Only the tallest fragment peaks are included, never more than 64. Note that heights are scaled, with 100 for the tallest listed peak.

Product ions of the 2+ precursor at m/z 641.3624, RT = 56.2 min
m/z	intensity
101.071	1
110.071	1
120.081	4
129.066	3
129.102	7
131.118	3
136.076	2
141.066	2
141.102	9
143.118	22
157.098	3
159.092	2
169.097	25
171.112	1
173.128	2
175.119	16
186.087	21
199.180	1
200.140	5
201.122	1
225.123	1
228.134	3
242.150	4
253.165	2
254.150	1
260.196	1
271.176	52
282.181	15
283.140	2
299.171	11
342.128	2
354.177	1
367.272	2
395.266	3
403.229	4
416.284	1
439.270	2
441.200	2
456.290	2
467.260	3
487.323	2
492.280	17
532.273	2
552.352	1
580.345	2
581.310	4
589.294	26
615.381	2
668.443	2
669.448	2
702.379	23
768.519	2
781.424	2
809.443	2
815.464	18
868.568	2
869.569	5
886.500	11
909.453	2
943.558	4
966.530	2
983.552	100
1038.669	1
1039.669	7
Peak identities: y1 (175.119) | y3 (403.229) | y4 (532.273) | y5 (589.294) | y6 (702.379) | y7 (815.464) | y8 (886.500) | y9 (983.552) | y9^2+ (492.280) | b2 (129.066) | b3 (186.087) | b4 (299.171) | b6 (467.260) | b7 (580.345) | y9-17 (966.530) | a2 (101.071) | a4 (271.176) | a6 (439.270) | a7 (552.352) | int PA-28 (141.102) | int GI-28 (143.118) | int PA (169.097) | int GI (171.112) | int GGI (228.134) | int IPA (282.181) | int IPAI (395.266)
Assignment: AGGIPAILGELDR - 99%
Modifications: none; Elemental formula: C56H96N16O18; Explained intensity: 81%; Bond coverage: 10 of 12; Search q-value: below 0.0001; Protein match: Dihydroxy-acid dehydratase (ilvD, Q0RAS3); Residues: 317-329; Organism: Frankia alni; Residues whose order the peaks leave open: A1-G2, L11-D12
Probable second peptide in the scan: LQGLTVVLPLAR [z=2] - b2 (242.150) | y4 (456.290) | y6 (668.443) | y8 (868.568) | y10 (1038.669)

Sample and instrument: The biological material was derived from Frankia alni ACN14a. Sample details: strain: ACN14a. Cleavage enzyme: trypsin. Mass spectrometer used: Q Exactive.